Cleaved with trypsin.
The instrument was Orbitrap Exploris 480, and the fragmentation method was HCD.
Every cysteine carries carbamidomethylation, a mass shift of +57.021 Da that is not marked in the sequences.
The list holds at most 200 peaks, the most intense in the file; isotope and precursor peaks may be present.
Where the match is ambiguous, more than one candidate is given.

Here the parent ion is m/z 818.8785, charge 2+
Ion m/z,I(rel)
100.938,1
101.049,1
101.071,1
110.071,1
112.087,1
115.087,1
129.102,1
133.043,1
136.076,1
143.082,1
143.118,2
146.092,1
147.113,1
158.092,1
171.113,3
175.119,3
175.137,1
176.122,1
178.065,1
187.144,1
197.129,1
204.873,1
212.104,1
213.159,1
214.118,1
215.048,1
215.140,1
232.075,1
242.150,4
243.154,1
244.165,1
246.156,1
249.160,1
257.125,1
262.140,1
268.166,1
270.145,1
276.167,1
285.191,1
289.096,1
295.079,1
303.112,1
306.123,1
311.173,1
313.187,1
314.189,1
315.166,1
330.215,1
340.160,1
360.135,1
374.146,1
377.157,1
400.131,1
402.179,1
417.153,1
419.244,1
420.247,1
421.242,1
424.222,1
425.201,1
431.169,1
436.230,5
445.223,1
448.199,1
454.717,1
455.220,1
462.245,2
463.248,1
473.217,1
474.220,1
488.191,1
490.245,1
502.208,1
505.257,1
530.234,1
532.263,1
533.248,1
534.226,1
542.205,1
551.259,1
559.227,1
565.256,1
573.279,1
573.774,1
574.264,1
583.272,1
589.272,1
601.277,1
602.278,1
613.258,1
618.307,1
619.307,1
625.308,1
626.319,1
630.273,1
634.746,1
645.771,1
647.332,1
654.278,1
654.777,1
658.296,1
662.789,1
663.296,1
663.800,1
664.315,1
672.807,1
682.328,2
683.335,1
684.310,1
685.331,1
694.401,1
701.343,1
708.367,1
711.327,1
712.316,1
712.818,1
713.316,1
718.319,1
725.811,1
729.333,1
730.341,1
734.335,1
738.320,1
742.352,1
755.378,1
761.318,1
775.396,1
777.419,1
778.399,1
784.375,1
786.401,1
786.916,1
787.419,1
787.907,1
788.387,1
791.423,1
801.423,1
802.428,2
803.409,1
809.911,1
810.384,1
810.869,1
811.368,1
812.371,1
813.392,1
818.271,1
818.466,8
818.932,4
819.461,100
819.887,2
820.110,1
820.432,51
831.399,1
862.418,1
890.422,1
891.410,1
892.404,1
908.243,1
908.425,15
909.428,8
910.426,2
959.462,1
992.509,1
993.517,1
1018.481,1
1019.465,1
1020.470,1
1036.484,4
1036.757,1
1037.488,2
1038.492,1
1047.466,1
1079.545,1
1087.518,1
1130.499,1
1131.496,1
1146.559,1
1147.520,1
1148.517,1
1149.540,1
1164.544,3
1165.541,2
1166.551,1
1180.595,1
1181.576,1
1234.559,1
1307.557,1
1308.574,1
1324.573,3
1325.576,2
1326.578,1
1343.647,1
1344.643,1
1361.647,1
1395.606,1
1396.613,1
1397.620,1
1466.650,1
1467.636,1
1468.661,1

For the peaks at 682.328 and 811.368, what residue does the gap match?
With a residue mass of 129.043, glutamate (E) matches the gap of 129.040.

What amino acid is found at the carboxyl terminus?
The residue is arginine (R).

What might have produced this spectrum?
1. AVAACQQPEGYWTR 99%

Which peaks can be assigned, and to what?
y7 908.425, y7 iso1 909.428, y8 1036.484, b3 242.150, b2 171.113, y9 1164.544, y10 1324.573, y1 175.119, y10 iso1 1325.576, a2 143.118, y8 iso1 1037.488, y9 iso1 1165.541, y5 682.328, y3 462.245, y7 iso2 910.426, b4 313.187, y11 1395.606, int(CQ) 289.096, b7 729.333, y11 iso1 1396.613, int(AAC) 303.112, y12 1466.650, int(CQQ) 417.153, y9-NH3 1147.520, y2 276.167, C(cam) immonium 133.043, y8-NH3 1019.465, b6 601.277, y6 811.368, y10 iso2 1326.578, int(AC) 232.075, b5 473.217, Q immonium 101.071, y10-NH3^2 654.278, y5 iso1 683.335, y9-NH3 iso1 1148.517, a4 285.191, int(ACQ) 360.135, int(AACQ) 431.169, y9 iso2 1166.551, int(ACQQ) 488.191, y8 iso2 1038.492, b7 iso1 730.341, y10^2 662.789, int(QQ) 257.125, y3 iso1 463.248, y11 iso2 1397.620, y4 625.308, Y immonium 136.076, y8-H2O 1018.481, y10^2 iso1 663.296, y8-NH3 iso1 1020.470, b3 iso1 243.154, y3-NH3 445.223, int(AA) 143.082, y10-NH3 1307.557, y7-H2O 890.422, int(VAAC) 402.179, y10-NH3^2 iso1 654.777, b7-H2O 711.327, y1 iso1 176.122, a6 573.279, y9-NH3^2 574.264, y7^2 454.717, a7 701.343, b6 iso1 602.278, int(AA-CO) 115.087, b4 iso1 314.189, y9-H2O^2 573.774, y7^2 iso1 455.220, R-NH3 immonium 112.087, y6 iso1 812.371, b5 iso1 474.220, y5-H2O 664.315, y1-NH3 158.092, y10^2 iso2 663.800

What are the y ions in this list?
y1, y2, y3, y4, y5, y6, y7, y8, y9, y10, y11 and y12.